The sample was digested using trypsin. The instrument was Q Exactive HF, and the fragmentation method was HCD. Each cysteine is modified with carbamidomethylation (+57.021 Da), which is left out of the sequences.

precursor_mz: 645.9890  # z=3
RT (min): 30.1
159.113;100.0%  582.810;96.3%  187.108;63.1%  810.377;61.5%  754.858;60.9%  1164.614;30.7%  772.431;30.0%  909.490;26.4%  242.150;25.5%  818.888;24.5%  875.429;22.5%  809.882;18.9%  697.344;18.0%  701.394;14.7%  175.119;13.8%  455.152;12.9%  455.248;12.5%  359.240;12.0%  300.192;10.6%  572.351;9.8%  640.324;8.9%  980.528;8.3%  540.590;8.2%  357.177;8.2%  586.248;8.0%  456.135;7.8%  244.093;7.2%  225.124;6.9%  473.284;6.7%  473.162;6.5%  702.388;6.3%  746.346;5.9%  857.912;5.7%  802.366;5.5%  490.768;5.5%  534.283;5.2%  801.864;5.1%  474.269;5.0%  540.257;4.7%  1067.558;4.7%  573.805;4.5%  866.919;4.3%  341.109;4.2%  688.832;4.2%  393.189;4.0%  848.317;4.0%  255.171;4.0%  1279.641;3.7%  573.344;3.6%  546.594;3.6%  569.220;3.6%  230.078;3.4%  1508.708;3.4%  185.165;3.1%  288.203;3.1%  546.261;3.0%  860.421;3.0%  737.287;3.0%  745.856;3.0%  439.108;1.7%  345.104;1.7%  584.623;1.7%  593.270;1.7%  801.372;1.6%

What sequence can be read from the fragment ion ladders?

The neutral mass is 1934.945 Da for the 3+ precursor at m/z 645.9890.

We read the y series from the C-terminus, starting from water plus a proton (19.018):
y1 175.119: +156.101 = R
y2 288.203: +113.084 = L/I
y3 359.240: +71.037 = A
y4 473.284: +114.044 = N
y5 572.351: +99.067 = V
y6 701.394: +129.043 = E
y7 772.431: +71.037 = A
y8 909.490: +137.059 = H
y9 980.528: +71.038 = A
y10 1067.558: +87.030 = S
y11 1164.614: +97.056 = P
y12 1279.641: +115.027 = D
y14 1508.708: +229.067 = a mass that would fit D + N
Delta (MH+ - last y): 427.24 = a gap that this step does not resolve

b-ion ladder, read starting at the N-terminus, from a single proton (1.007):
b2 187.108: +186.101 = a mass that would fit S + V
b3 300.192: +113.084 = L/I

b 300.192 plus y 1508.708 differs from the neutral mass plus two protons by 128.06 = Q

Combined: <gap 186.101>LQ<gap 229.067>DPSAHAEVNALR. These steps give only the mass of each gap. Each L may be isoleucine.

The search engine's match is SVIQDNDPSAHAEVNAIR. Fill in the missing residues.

Gap 186.101 -> SV (186.100)
Gap 229.067 -> DN (229.070)
The whole peptide comes to 1934.945 Da, against 1934.945 measured.

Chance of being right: 0.99
Fragment assignments: 159.113 = a2 | 175.119 = y1 | 187.108 = b2 | 230.078 = int DN | 242.150 = int IQ | 244.093 = int QD | 288.203 = y2 | 300.192 = b3 | 345.104 = int DND | 357.177 = int IQD | 359.240 = y3 | 393.189 = int PSAH | 455.248 = y8^2+ | 473.162 = int QDND | 473.284 = y4 | 490.768 = y9^2+ | 534.283 = y10^2+ | 546.261 = y15^3+ | 546.594 = y15^3+ isotope | 572.351 = y5 | 573.805 = y11-H2O^2+ | 582.810 = y11^2+ | 593.270 = int PSAHAE | 640.324 = y12^2+ | 688.832 = y13-NH3^2+ | 697.344 = y13^2+ | 701.394 = y6 | 745.856 = y14-H2O^2+ | 746.346 = y14-NH3^2+ | 754.858 = y14^2+ | 772.431 = y7 | 809.882 = y15-H2O^2+ | 810.377 = y15-NH3^2+ | 818.888 = y15^2+ | 866.919 = y16-NH3^2+ | 875.429 = y16^2+ | 909.490 = y8 | 980.528 = y9 | 1067.558 = y10 | 1164.614 = y11 | 1279.641 = y12 | 1508.708 = y14